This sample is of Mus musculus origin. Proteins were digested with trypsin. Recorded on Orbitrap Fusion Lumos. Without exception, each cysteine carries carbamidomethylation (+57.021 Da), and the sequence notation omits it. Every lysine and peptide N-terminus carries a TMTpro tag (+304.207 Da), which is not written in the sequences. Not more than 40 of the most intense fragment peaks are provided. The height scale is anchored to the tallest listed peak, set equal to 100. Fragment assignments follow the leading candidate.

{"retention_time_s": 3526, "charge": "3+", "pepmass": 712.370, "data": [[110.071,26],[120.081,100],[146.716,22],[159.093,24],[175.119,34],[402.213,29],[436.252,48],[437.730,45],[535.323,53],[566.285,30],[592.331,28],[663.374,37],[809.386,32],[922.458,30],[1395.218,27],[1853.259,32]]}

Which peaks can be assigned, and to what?
immonium F = 120.081, b2 = 535.323, b1 = 436.252, b3 = 663.374, y1 = 175.119, y6 = 809.386, y4 = 566.285, y7 = 922.458, immonium W = 159.093

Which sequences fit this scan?
MVQQFQFLGWPMYR
Confidence: very strong
Close rivals: none found

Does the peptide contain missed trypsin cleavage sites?
None.